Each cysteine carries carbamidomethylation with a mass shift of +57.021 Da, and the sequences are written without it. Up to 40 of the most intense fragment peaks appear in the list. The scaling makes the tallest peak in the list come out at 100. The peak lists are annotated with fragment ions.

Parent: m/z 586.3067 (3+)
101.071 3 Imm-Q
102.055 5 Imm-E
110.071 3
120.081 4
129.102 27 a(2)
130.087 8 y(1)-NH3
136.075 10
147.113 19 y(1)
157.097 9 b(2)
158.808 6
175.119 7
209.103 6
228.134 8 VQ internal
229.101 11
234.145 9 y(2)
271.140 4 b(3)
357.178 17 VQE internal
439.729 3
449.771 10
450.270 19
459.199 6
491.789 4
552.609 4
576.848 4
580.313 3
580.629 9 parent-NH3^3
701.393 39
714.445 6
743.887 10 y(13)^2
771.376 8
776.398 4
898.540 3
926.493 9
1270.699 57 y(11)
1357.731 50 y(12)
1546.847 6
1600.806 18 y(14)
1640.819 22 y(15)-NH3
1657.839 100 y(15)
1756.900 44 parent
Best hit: VGNESPVQELKQDVSK [0.90]
Mass error: -1.1 ppm
Cleavages seen: 7 of 15
From protein: WD repeat-containing protein 44 (WDR44, Q5JSH3)
Protein positions: 46-61

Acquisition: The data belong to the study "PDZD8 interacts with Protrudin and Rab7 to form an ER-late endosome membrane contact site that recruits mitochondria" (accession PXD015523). The sample was obtained from Homo sapiens. The study identifies interaction partners of the ER protein PDZD8 and of Protrudin (ZFYVE27) to characterise an ER–late endosome membrane contact site. Endogenous proteins were immunoprecipitated from crosslinked HCT116 cells with anti-PDZD8 or anti-Protrudin antibodies, or without antibody as control, in three biological replicates each, and analysed by label-free mass spectrometry. Recorded for this sample: strain: HCT116; material: cells; treatment: DSP crosslinking; extract: immunoprecipitation, on-bead tryptic digest. Proteolysis: trypsin. Acquired on Q Exactive Plus. Fragment peaks have been charge-reduced to 1+ wherever their charge could be determined.